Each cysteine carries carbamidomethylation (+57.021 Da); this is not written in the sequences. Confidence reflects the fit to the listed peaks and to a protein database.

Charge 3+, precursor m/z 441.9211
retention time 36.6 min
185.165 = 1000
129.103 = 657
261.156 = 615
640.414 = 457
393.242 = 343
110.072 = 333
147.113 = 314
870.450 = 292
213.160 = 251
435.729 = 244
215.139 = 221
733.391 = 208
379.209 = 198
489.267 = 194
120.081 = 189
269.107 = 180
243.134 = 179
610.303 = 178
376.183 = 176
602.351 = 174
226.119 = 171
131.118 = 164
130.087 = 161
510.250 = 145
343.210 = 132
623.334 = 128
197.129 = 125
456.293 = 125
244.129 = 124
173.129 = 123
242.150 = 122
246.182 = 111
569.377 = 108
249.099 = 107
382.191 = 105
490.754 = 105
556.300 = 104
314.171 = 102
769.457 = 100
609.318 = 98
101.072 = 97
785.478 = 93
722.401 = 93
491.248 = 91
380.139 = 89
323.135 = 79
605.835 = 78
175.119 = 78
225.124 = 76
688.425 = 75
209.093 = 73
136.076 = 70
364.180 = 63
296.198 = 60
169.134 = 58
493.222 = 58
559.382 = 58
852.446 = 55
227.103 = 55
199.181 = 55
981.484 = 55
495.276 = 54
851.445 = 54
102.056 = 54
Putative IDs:
1. IVLQHMIIDNK | firm, 99%
Mods: none | Molecular formula: C59H102N16O16S | Calculated monoisotopic mass: 1322.7380 Da | Error: +2.6 ppm | Share of listed intensity explained: 59% | Bonds covered: 9 of 10 | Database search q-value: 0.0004 | Observed mass: 1322.741 Da | Peptide ends: one end was not made by the enzyme | Residues whose order the peaks leave open: L3-Q4
Peak labels: 101.07 (Imm-Q) | 110.07 (Imm-H) | 129.10 (y1-H2O) | 130.09 (y1-NH3) | 147.11 (y1) | 185.17 (a2) | 213.16 (b2) | 242.15 (internal LQ) | 244.13 (y2-NH3) | 261.16 (y2) | 269.11 (internal HM) | 376.18 (y3) | 379.21 (internal LQH) | 382.19 (internal HMI) | 435.73 (y7^2) | 489.27 (y4) | 490.75 (y8-H2O^2) | 491.25 (y8-NH3^2) | 495.28 (internal HMII) | 510.25 (internal LQHM) | 556.30 (y9^2) | 602.35 (y5) | 605.84 (y10^2) | 722.40 (b6) | 733.39 (y6) | 852.45 (y7-H2O) | 870.45 (y7) | 981.48 (y8-NH3)

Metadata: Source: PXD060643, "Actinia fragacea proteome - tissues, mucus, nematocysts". The sample was obtained from Actinia fragacea. The sample: extract: SDT buffer protein extract, trypsin digest. Peptides were produced with trypsin as the protease. These are HCD spectra acquired on Q Exactive HF.